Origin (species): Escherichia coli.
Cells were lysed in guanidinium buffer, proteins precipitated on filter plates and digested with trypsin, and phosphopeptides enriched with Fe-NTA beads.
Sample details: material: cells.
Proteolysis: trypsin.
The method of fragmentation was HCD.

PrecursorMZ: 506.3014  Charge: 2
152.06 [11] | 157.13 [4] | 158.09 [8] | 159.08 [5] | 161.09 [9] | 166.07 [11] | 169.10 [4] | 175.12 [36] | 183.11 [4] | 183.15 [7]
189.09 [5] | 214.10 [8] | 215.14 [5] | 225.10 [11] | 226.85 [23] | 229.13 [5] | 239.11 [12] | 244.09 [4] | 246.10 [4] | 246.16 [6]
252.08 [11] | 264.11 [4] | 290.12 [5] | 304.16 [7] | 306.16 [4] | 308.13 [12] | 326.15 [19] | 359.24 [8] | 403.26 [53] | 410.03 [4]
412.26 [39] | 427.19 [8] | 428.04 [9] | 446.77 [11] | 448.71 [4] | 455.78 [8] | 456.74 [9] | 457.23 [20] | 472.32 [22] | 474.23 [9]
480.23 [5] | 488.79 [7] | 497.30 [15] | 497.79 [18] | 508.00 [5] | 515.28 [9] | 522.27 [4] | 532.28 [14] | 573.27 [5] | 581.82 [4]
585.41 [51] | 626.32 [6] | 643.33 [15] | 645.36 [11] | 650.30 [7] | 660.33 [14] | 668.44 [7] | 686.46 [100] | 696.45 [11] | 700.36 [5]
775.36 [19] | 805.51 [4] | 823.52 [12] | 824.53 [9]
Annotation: 175.12 is y1; 246.16 is y2; 359.24 is y3; 472.32 is y4; 585.41 is y5; 686.46 is y6; 823.52 is y7; 412.26 is y7++; 455.78 is y8++; 189.09 is b2; 326.15 is b3; 427.19 is b4; 158.09 is y1-NH3; 229.13 is y2-NH3; 668.44 is y6-H2O; 805.51 is y7-H2O; 403.26 is y7-H2O++; 446.77 is y8-H2O++; 308.13 is b3-H2O; 522.27 is b5-H2O; 161.09 is a2; 497.30 is prec-H2O++; 215.14 is TL internal; 225.10 is SH internal; 239.11 is HT internal
Best hit: TSHTLILAR [0.99]
Precursor mass error: +1.0 ppm; Matched intensity: 58%; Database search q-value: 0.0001; Source protein: Multiphosphoryl transfer protein (fryA, Q8XBQ8); Protein positions: 296-304; Protein's organism: Escherichia coli; Order not shown by the fragments: none